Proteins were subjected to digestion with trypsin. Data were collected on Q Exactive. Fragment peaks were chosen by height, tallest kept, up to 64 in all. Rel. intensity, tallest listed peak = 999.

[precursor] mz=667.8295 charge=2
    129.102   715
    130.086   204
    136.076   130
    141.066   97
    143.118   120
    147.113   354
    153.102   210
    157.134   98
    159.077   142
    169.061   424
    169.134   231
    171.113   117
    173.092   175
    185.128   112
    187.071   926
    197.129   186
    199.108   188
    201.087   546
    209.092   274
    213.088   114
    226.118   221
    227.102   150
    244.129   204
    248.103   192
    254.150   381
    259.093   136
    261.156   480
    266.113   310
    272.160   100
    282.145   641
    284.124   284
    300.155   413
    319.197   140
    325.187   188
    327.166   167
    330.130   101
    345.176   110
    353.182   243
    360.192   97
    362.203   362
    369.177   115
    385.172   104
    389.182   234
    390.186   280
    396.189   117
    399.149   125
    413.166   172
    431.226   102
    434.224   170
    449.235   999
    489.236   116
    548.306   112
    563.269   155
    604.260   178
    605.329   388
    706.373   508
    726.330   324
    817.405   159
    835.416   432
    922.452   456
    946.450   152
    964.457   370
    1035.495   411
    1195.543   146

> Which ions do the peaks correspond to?
mz,ion
147.113,y1+ +K
261.156,y2+ +N
362.203,y3+ +T
449.235,y4+ +S
548.306,y5+ +V
605.329,y6+ +G
706.373,y7+ +T
835.416,y8+ +E
964.457,y9+ +E
1035.495,y10+ +A
187.071,b2+ +EG
300.155,b3+ +L
129.102,y1-H2O+
130.086,y1-NH3+
244.129,y2-NH3+
345.176,y3-NH3+
431.226,y4-H2O+
817.405,y8-H2O+
946.450,y9-H2O+
169.061,b2-H2O+
282.145,b3-H2O+
353.182,b4-H2O+
159.077,a2+
272.160,a3+
143.118,int GL-CO
157.134,int LA-CO
171.113,int GL
173.092,int AE-CO
185.128,int LA
201.087,int AE
259.093,int EE
330.130,int AEE

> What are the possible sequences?
1. EGLAEETGVSTNK (0.90)